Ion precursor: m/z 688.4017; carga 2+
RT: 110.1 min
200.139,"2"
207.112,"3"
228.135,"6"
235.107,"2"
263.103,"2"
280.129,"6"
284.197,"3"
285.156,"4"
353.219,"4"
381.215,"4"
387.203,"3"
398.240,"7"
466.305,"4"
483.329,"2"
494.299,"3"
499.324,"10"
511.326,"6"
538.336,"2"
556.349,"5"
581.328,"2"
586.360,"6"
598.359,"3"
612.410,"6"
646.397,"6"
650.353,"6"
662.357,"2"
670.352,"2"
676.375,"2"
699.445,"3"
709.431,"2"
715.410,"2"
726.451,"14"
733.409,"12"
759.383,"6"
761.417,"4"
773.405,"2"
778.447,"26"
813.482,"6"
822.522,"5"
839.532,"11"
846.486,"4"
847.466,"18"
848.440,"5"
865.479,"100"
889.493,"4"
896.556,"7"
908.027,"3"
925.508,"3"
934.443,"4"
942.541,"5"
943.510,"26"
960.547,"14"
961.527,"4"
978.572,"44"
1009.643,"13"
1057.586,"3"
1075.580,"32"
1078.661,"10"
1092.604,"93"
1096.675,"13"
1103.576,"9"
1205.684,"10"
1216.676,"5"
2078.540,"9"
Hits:
- GLINLSKLGLSFN: near certain
Bonds covered: 10 of 12 | Protein match: Decorin (Dcn, P28654) | Organism: Mus musculus | Termini: one end was not made by the enzyme
Ions assigned:
y8	865.479
y10	1092.604
y9	978.572
y10-NH3	1075.580
y7	778.447
y8-H2O	847.466
b7	726.451
y9-H2O	960.547
b11	1096.675
b10	1009.643
b8	839.532
b11-H2O	1078.661
y11	1205.684
b4	398.240
b9	896.556
y2	280.129
internal IN	228.135
b5	511.326
y6	650.353
y7-NH3	761.417
y9-NH3	961.527
b4-NH3	381.215
b3	284.197
b6	598.359
b5-NH3	494.299
internal SF-CO	207.112
b7-NH3	709.431
internal SF	235.107
a5	483.329
y2-NH3	263.103
internal IN-CO	200.139
b6-NH3	581.328

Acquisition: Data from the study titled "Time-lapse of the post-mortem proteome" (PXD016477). In terms of species, the sample is from Mus musculus. Conditions of this sample: strain: CBB6F1; material: mandible (dentary); genotype: wild type; treatment: post-mortem at 21 °C; time: 24 h post-mortem. Digest: trypsin. The data come from Q Exactive.